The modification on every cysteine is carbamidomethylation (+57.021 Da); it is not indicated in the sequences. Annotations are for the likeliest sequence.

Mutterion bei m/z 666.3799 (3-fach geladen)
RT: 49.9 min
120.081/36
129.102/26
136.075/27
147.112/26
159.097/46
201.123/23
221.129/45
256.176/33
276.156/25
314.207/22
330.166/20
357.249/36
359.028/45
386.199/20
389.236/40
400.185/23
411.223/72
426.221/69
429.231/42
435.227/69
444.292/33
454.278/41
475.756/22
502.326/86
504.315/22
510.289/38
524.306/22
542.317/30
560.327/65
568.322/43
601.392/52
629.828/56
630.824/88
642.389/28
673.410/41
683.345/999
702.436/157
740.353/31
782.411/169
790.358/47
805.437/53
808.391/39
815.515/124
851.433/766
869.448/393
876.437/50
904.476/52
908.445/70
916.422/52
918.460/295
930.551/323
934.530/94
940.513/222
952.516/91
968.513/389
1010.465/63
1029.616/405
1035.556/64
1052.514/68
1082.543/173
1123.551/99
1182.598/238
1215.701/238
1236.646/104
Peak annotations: y(1) 147.112; y(2) 276.156; y(3) 389.236; y(4) 502.326; y(5) 601.392; y(6) 702.436; y(7) 815.515; y(8) 930.551; y(9) 1029.616; y(11) 1215.701; b(2) 256.176; b(4) 454.278; b(5) 568.322; b(6) 683.345; b(7) 782.411; b(8) 869.448; b(8) 2+ 435.227; b(9) 968.513; b(11) 1182.598; y(1)-H2O 129.102; b(2)-NH3 2+ 120.081; b(8)-H2O 851.433; b(8)-H2O 2+ 426.221; b(9)-H2O 2+ 475.756; a(9) 940.513; internal-TV 201.123; internal-LTV 314.207; internal-DLT 330.166; internal-VDLT 429.231
Possible sequences:
- RVPTNDVSVVDLTVLLEK: 0.99
Modified residues: none
Chemical formula: C88H153N23O29
Matched intensity: 70%
Backbone bonds with an ion: 15 of 17
Stretches of unproven order: R1-V2, P3-T4

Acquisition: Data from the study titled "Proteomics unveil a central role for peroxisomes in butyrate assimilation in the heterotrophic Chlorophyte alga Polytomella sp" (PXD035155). Source species: Polytomella sp. SAG 198.80. The sample: strain: SAG 198.80; material: cells; medium: HAP medium with acetate (1 gC/L); time: exponential growth phase. The protease used was trypsin. The spectra were recorded on Q Exactive HF.